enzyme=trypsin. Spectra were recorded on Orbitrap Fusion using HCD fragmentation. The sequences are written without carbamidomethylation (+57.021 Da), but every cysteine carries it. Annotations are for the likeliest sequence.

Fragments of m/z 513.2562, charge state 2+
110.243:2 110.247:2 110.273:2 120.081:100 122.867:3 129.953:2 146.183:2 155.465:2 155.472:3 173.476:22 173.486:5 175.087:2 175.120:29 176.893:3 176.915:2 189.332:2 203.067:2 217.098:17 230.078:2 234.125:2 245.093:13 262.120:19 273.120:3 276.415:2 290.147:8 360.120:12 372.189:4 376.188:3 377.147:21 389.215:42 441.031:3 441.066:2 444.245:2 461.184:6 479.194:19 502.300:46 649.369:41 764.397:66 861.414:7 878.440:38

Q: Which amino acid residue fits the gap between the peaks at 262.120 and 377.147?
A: The match is aspartate (D): gap 115.027, residue mass 115.027.

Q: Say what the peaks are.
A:
- y1 +R, 175.120
- y2 +D, 290.147
- y3 +V, 389.215
- y4 +I, 502.300
- y5 +F, 649.369
- y6 +D, 764.397
- y7 +N, 878.440
- b2 +FN, 262.120
- b3 +D, 377.147
- y2-NH3, 273.120
- y3-NH3, 372.189
- y7-NH3, 861.414
- b2-NH3, 245.093
- b3-NH3, 360.120
- a2, 234.125
- int. ND, 230.078
- int. DFI, 376.188
- immonium F, 120.081

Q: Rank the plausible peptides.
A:
* FNDFIVDR (firm)